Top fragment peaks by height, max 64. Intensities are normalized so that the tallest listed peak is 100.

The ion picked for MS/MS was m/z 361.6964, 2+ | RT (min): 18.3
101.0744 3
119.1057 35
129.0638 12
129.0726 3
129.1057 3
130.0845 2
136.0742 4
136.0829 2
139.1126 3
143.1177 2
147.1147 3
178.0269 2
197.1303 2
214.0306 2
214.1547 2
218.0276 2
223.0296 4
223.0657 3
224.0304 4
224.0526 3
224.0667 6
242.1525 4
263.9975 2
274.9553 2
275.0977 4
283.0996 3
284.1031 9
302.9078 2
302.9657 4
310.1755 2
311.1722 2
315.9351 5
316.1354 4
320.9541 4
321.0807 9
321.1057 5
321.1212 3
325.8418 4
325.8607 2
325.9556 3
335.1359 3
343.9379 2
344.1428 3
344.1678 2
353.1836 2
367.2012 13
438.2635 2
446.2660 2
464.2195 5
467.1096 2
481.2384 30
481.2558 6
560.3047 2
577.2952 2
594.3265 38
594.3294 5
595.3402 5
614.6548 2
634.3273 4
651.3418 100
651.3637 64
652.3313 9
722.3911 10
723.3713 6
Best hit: AGLNGYK [almost certain]
Share of listed intensity explained: 46% | Species: Pan troglodytes | Order not fixed by the main ion series: none
Explained peaks:
b2+	129.0638
y1-NH3+	130.0845
immonium Y	136.0742
y1+	147.1147
a3+	214.1547
b3+	242.1525
y2+	310.1755
internal-NGY	335.1359
precursor-NH3++	353.1836
y3+	367.2012
y4-NH3+	464.2195
y4+	481.2384
y5-NH3+	577.2952
y5+	594.3265
y6-NH3+	634.3273
y6+	651.3418

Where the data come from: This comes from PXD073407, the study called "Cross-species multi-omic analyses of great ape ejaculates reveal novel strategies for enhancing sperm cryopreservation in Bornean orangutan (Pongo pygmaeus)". Species listed for the study: Pan troglodytes and Pongo pygmaeus. Sample details: material: sperm cells. The digestion used trypsin. Data were collected on Orbitrap Fusion.